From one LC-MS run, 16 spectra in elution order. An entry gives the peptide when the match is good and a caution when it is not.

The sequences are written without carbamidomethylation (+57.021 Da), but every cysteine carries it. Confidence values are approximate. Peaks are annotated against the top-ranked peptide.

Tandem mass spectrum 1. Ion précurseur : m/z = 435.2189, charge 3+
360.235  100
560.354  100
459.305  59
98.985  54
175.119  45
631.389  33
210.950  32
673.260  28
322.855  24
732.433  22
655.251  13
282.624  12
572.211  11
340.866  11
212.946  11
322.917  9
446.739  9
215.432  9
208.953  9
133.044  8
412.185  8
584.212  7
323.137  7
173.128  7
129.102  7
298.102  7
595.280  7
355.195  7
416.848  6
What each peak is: 175.12 y1; 360.24 y3; 459.31 y4; 560.35 y5; 631.39 y6; 732.43 y7; 446.74 y8^2+; 412.19 b5; 572.21 b6; 673.26 b7; 655.25 b7-H2O; 133.04 immonium C(cam)
Suggested sequence: AATGE[Dehydrated]CTATVGKR (0.55) / AAT[Dehydrated]GECTATVGKR (0.30)
Protein: Kininogen-1 (KNG1, P01042)
Protein positions: 102-114

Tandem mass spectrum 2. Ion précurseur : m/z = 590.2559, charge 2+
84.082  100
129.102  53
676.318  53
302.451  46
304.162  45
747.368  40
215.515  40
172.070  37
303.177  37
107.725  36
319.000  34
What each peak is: 304.16 y2; 676.32 y6; 747.37 y7; 172.07 b2
Suggested sequence: NGNM[Oxidation]AGISDQ[Deamidated]R (0.80)

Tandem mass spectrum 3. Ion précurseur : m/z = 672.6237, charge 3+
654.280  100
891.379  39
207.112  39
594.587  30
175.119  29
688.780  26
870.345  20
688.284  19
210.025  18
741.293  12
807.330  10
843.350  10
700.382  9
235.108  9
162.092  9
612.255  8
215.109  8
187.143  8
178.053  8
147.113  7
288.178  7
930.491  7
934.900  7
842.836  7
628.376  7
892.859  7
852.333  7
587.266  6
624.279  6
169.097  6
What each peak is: 175.12 y1; 612.26 y4; 741.29 y5; 870.35 y6; 688.28 y11^2+; 807.33 y13^2+; 891.38 y15^2+; 594.59 y15^3+; 934.90 y16^2+; 235.11 b2; 852.33 y6-H2O; 207.11 a2; 169.10 internal PA; 688.78 y11^2+ M+1
Suggested sequence: FSPATHPSEGLEENYCR and a sodium ion in place of a proton (+21.982 Da), position not fixed by the fragments (0.90)
Protein: Plasminogen (PLG, P00747)
Protein positions: 137-153

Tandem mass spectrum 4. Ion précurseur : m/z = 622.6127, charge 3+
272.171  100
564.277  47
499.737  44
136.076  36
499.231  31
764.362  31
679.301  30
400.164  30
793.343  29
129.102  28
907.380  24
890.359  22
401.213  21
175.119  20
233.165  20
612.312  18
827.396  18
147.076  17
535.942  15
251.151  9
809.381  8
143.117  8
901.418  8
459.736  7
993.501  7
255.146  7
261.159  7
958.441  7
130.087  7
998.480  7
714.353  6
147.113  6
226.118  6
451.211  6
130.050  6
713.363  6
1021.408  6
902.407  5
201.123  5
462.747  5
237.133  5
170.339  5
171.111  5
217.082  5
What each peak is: 175.12 y1; 272.17 y2; 401.21 y3; 564.28 y4; 679.30 y5; 793.34 y6; 907.38 y7; 400.16 b3; 499.23 b4; 612.31 b5; 713.36 b6; 827.40 b7; 958.44 b8; 255.15 y2-NH3; 890.36 y7-NH3; 1021.41 y8-NH3; 809.38 b7-H2O; 237.13 internal HV; 136.08 immonium Y
Suggested sequence: FDHVITNMNNN[Deamidated]YEPR as its M+1 isotope (0.90)
Modifications: deamidation on N11
Backbone bonds with an ion: 12 of 14
Protein: Complement C1q subcomponent subunit B (C1QB, P02746)
Protein positions: 142-156

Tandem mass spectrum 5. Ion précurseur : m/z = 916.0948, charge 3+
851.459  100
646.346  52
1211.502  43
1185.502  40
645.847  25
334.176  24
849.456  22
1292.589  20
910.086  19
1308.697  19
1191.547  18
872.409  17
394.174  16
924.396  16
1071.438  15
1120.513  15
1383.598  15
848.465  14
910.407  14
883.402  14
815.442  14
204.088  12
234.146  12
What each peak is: 234.15 y2; 394.17 y3; 924.40 y7; 1071.44 y8; 1185.50 y9; 849.46 b7; 910.09 prec-NH3^3+
Suggested sequence: HRQ[Deamidated]IVVDKYYQENFCEQICSK as its M+1 isotope (0.50) / HRQIVVDKYYQ[Deamidated]ENFCEQICSK as its M+1 isotope (0.15) / HRQ[Deamidated]IVVDKYYQ[Deamidated]ENFCEQICSK (0.15)

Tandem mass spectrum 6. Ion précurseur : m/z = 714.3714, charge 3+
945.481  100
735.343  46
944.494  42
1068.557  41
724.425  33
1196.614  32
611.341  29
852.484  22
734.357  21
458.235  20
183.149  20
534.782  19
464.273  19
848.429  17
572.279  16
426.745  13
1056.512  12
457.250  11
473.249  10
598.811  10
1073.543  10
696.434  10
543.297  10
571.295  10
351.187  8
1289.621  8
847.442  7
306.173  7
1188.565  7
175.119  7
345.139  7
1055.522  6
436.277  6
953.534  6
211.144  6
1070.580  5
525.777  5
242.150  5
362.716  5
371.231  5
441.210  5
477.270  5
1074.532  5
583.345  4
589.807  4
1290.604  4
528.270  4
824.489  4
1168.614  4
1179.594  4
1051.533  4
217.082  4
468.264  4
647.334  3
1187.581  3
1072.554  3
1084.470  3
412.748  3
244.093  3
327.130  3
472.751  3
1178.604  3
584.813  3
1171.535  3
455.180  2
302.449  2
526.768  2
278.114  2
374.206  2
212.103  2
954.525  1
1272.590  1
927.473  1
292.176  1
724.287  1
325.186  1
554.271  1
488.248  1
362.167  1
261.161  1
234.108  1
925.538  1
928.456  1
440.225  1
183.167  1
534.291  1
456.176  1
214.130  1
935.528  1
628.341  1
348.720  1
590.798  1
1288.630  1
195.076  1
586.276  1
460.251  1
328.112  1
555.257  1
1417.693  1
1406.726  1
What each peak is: 175.12 y1; 458.24 y4; 572.28 y5; 735.34 y6; 848.43 y7; 945.48 y8; 473.25 y8^2+; 1073.54 y9; 1188.57 y10; 1289.62 y11; 214.13 b2; 351.19 b3; 464.27 b4; 611.34 b5; 306.17 b5^2+; 724.43 b6; 362.72 b6^2+; 852.48 b7; 426.75 b7^2+; 953.53 b8; 477.27 b8^2+; 1068.56 b9; 534.78 b9^2+; 1196.61 b10; 598.81 b10^2+; 647.33 b11^2+; 440.23 y4-H2O; 441.21 y4-NH3; 555.26 y5-NH3; 928.46 y8-NH3; 1056.51 y9-NH3; 1171.54 y10-NH3; 586.28 y10-NH3^2+; 1272.59 y11-NH3; 935.53 b8-H2O; 468.26 b8-H2O^2+; 1051.53 b9-NH3; 525.78 b9-H2O^2+; 1178.60 b10-H2O; 1179.59 b10-NH3; 589.81 b10-H2O^2+; 436.28 a4; 583.35 a5; 696.43 a6; 824.49 a7; 925.54 a8; 1168.61 a10; 183.15 internal PI-CO; 211.14 internal PI; 212.10 internal NP; 217.08 internal TD; 242.15 internal LQ; 244.09 internal DQ; 261.16 internal LF; 278.11 internal YN; 327.13 internal QTD-H2O; 345.14 internal QTD; 374.21 internal PIY; 488.25 internal PIYN
Suggested sequence: RGHLFLQTDQPIYNPGQ[Deamidated]R (0.95)
Modifications: deamidation on Q17
Mass error: +5.1 ppm
Backbone bonds with an ion: 14 of 17
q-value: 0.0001

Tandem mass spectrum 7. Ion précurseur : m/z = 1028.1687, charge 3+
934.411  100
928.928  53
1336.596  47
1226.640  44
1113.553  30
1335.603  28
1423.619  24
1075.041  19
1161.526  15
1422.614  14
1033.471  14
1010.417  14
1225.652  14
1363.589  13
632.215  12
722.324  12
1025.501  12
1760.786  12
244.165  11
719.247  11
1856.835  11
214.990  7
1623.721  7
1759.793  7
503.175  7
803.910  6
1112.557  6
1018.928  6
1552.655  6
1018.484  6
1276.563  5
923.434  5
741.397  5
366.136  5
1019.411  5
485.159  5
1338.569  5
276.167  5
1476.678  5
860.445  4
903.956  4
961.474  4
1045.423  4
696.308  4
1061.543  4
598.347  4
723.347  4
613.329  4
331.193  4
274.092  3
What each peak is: 276.17 y2; 722.32 y6; 934.41 y8; 1033.47 y9; 1161.53 y10; 1276.56 y11; 1363.59 y12; 1476.68 y13; 1759.79 y16; 1856.84 y17; 928.93 y17^2+; 741.40 b7; 1113.55 b10; 1226.64 b11; 803.91 b15^2+; 860.45 b16^2+; 903.96 b17^2+; 961.47 b18^2+; 1025.50 b19^2+; 1075.04 b20^2+; 1760.79 y16 M+1
Suggested sequence: LGREGVQ[Deamidated]KEDIPPADLSDQVPDTESETR (0.35)

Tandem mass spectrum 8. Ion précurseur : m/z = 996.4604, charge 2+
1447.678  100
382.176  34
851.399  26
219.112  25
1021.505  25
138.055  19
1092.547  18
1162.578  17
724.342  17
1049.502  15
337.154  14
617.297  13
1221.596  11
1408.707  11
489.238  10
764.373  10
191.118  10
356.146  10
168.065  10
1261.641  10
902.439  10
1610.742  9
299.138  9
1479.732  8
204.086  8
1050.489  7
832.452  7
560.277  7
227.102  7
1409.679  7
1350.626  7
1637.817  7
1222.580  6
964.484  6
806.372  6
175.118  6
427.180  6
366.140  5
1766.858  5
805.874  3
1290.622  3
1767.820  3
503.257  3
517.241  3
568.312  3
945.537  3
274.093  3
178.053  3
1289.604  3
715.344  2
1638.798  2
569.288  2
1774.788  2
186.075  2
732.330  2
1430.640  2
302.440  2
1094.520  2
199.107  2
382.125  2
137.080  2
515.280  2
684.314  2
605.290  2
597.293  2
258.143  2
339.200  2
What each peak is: nothing assigned
Suggested sequence: no confident match

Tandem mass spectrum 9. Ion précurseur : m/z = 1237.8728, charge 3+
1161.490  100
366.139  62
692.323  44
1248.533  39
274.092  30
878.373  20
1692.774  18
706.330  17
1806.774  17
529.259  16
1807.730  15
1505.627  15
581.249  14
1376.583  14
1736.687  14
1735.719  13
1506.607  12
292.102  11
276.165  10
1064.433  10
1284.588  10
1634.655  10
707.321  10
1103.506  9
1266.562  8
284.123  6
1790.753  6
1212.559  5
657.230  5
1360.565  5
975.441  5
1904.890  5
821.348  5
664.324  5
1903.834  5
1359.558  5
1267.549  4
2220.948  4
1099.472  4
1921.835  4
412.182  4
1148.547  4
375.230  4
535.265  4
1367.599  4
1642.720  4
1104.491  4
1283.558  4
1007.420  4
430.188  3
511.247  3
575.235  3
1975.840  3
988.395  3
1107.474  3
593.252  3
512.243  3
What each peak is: 276.17 y2; 375.23 y3; 535.27 y4; 706.33 y6; 821.35 y7; 878.37 y8; 1007.42 y9; 1064.43 y10; 1161.49 y11; 581.25 y11^2+; 1248.53 y12; 1376.58 y13; 1505.63 y14; 1634.66 y15; 1735.72 y16; 1806.77 y17; 430.19 b4; 529.26 b5; 692.32 b6; 975.44 b9; 1104.49 b10; 1267.55 b11; 1904.89 b16; 1103.51 b19^2+; 1359.56 y13-NH3; 412.18 b4-H2O; 511.25 b5-H2O; 512.24 b5-NH3; 1266.56 b22-H2O^2+; 664.32 a6; 284.12 internal PGE; 1360.57 y13-NH3 M+1
Suggested sequence: ADDKVYPGEQ[Deamidated]YTYM[Oxidation]LLATEEQSPGEGDGNCVTR as its M+1 isotope (0.75) / ADDKVYPGEQYTYM[Oxidation]LLATEEQ[Deamidated]SPGEGDGNCVTR as its M+1 isotope (0.15)
Protein: Ceruloplasmin (CP, P00450)
Protein positions: 145-177

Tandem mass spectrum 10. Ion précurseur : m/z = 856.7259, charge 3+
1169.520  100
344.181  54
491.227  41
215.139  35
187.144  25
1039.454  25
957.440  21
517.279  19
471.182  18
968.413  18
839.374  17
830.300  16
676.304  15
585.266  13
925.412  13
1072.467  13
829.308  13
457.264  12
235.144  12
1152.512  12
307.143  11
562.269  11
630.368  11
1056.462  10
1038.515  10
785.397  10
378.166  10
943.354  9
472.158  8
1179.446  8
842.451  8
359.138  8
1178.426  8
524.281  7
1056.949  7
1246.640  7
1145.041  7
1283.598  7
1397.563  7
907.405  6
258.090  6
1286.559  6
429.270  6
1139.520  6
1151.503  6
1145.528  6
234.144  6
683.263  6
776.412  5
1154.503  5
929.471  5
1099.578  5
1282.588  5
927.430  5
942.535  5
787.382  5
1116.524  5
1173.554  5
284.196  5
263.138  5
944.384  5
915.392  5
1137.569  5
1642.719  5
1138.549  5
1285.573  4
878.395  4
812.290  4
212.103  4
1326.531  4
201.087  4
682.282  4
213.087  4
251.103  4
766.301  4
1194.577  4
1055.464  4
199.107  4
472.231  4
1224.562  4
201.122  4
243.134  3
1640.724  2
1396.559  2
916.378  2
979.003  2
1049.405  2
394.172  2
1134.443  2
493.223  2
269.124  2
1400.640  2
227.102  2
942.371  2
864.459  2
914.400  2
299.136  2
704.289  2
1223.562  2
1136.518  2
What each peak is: 524.28 y4; 785.40 y6; 957.44 y8; 1072.47 y9; 1169.52 y10; 585.27 y10^2+; 215.14 b2; 344.18 b3; 457.26 b4; 1139.52 b11; 1286.56 b12; 1151.50 y10-H2O; 187.14 a2; 429.27 a4; 269.12 internal PGN; 471.18 internal PGNSD
Suggested sequence: TLEIPGNSDPN[Deamidated]M[Oxidation]IPDGDFNSYVR (0.45) / TLEIPGN[Deamidated]SDPNM[Oxidation]IPDGDFNSYVR (0.40) / TLEIPGNSDPNM[Oxidation]IPDGDFNSYVR as its M+1 isotope (0.10)

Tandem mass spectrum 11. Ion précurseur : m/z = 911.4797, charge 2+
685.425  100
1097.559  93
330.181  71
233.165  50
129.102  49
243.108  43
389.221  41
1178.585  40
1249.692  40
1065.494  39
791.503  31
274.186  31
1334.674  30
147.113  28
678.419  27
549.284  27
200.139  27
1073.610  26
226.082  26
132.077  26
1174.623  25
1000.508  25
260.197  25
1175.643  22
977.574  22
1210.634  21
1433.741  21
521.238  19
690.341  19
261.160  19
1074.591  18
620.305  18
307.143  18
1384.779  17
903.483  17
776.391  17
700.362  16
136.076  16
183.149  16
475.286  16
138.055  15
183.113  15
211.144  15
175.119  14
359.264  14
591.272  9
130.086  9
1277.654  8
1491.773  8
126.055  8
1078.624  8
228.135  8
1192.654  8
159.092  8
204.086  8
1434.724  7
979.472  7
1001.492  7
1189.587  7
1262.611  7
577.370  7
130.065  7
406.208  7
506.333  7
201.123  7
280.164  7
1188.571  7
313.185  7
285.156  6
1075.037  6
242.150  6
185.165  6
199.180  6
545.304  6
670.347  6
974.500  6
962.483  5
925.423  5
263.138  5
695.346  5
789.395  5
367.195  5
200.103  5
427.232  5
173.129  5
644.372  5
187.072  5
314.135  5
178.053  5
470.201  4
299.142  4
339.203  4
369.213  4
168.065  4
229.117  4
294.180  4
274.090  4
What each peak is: 147.11 y1; 307.14 y2; 406.21 y3; 521.24 y4; 620.31 y5; 776.39 y7; 1065.49 y9; 1178.59 y10; 1277.65 y11; 1334.67 y12; 1433.74 y13; 261.16 b2; 389.22 b3; 545.30 b5; 644.37 b6; 129.10 y1-H2O; 130.09 y1-NH3; 233.17 a2; 285.16 internal QVG; 159.09 immonium W
Suggested sequence: FIQVGVISW[Oxidation]GVVDVCK (0.60)

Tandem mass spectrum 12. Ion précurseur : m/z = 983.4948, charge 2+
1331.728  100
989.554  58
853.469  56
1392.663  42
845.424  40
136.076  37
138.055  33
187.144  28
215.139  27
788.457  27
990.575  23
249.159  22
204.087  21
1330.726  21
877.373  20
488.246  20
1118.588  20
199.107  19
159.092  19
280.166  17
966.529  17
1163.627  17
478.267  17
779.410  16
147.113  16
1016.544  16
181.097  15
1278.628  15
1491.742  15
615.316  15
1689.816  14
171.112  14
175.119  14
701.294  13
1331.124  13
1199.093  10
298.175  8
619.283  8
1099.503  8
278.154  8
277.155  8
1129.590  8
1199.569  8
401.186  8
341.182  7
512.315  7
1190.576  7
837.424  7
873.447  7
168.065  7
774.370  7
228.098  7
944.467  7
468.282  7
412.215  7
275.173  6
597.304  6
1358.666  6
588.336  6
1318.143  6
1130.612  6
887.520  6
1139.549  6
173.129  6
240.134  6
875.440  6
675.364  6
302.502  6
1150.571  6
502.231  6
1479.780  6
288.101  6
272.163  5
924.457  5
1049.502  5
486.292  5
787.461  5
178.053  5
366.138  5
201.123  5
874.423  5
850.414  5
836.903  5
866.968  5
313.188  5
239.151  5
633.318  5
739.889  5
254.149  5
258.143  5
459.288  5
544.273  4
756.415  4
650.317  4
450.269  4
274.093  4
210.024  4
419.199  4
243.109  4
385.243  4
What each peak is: 147.11 y1; 278.15 y2; 478.27 y4; 779.41 y7; 989.55 y9; 1118.59 y10; 1278.63 y11; 1392.66 y12; 1491.74 y13; 1689.82 y15; 845.42 y15^2+; 277.16 b2; 836.90 y15-NH3^2+; 249.16 a2; 280.17 internal PTV-H2O; 298.18 internal PTV; 701.29 internal PTVNCQ[Deamidated]; 136.08 immonium Y
Suggested sequence: IYPTVNCQ[Deamidated]PLGMISLMK (0.99)
Modifications: deamidation on Q8
Mass error: -1.2 ppm
Backbone bonds with an ion: 10 of 16
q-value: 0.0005
Protein: Kininogen-1 (KNG1, P01042)
Protein positions: 364-380

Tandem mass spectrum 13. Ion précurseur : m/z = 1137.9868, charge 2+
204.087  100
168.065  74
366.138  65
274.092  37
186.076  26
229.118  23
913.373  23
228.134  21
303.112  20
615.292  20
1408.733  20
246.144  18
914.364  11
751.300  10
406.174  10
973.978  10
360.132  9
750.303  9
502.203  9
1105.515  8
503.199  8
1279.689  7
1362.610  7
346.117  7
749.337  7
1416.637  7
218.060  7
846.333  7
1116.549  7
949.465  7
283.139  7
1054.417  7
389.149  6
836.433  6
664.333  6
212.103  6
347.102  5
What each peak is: 246.14 y2; 406.17 y3; 750.30 y7; 913.37 y8; 303.11 b3; 502.20 b5; 615.29 b6; 1105.52 b10; 1362.61 b12; 228.13 y2-H2O; 229.12 y2-NH3; 389.15 y3-NH3; 346.12 internal GCQ; 347.10 internal Q[Deamidated]GC; 360.13 internal CAQ
Suggested sequence: AACAQLN[Deamidated]DFLQEYGTQ[Deamidated]GCQV (0.60) / AACAQLNDFLQ[Deamidated]EYGTQ[Deamidated]GCQV (0.25)

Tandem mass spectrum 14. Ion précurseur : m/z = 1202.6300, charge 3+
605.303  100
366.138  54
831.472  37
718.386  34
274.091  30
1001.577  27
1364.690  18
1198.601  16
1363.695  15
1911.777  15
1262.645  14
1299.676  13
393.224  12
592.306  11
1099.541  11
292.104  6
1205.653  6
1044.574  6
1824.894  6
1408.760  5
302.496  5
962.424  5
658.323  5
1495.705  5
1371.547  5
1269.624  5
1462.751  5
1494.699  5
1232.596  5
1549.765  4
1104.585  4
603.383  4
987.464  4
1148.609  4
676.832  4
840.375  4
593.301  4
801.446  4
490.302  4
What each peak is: 393.22 y3; 605.30 y5; 718.39 y6; 831.47 y7; 1001.58 y9; 1148.61 y10; 1262.65 y11; 1363.70 y12; 1462.75 y13; 1104.59 y20^2+; 658.32 b6; 1099.54 b10; 1198.60 b11; 1364.69 y12 M+1
Suggested sequence: LEVANMQAELVAKPSVSVEFVTNM[Oxidation]GIIIPDFAR as its M+1 isotope (0.90)
Modifications: oxidation on M24
Backbone bonds with an ion: 13 of 32
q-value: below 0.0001
Protein: Apolipoprotein B-100 (APOB, P04114)
Protein positions: 864-896

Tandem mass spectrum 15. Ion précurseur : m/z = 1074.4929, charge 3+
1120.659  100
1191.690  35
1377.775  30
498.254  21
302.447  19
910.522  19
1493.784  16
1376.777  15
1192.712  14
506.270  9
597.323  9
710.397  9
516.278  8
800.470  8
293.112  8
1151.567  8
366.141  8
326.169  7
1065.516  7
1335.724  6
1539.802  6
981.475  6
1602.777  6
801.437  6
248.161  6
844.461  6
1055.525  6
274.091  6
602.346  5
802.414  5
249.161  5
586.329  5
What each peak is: 248.16 y2; 498.25 y4; 597.32 y5; 910.52 y8; 1120.66 y10; 1191.69 y11; 1376.78 y13; 293.11 b2; 1151.57 y20-H2O^2+
Suggested sequence: EYAN[Deamidated]Q[Deamidated]FM[Oxidation]WEYSTNYGQAPLSLLVSYTK (0.25) / EYANQ[Deamidated]FM[Oxidation]WEYSTN[Deamidated]YGQAPLSLLVSYTK (0.15) / EYAN[Deamidated]QFM[Oxidation]WEYSTN[Deamidated]YGQAPLSLLVSYTK (0.15) / EYAN[Deamidated]QFM[Oxidation]WEYSTNYGQAPLSLLVSYTK as its M+1 isotope (0.15)

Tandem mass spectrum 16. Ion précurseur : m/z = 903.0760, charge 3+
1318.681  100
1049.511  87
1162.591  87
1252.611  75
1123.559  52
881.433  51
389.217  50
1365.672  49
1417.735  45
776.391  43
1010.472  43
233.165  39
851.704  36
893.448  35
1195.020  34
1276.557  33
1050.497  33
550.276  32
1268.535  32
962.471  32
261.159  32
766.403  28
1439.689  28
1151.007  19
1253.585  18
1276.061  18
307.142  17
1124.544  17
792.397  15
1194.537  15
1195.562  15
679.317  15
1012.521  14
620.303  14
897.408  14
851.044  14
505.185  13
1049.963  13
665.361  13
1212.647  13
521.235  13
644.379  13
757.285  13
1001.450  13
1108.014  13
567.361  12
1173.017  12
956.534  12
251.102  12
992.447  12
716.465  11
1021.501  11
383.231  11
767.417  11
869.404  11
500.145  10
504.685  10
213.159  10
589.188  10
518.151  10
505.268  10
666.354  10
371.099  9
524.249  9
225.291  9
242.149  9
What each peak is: 550.28 y4; 679.32 y5; 792.40 y6; 893.45 y7; 1021.50 y8; 1439.69 y12; 1151.01 y19^2+; 1194.54 y20^2+; 1276.06 y21^2+; 851.04 y21^3+; 897.41 prec-NH3^3+; 1276.56 y21^2+ M+1
Suggested sequence: GVYSSDVFDIFPGTYQTLEMFPR and a potassium ion in place of a proton (+37.956 Da), position not fixed by the fragments (0.40)

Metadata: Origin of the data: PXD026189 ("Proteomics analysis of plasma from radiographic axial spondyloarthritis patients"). The sample derives from Homo sapiens. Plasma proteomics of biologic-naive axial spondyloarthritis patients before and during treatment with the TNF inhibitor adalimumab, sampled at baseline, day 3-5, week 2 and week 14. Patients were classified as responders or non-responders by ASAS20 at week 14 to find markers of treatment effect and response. Recorded for this sample: material: depleted plasma; treatment: adalimumab; clinical group: axial spondyloarthritis, non-responder. Enzyme: trypsin. The mass spectrometer used for acquisition was Q Exactive HF.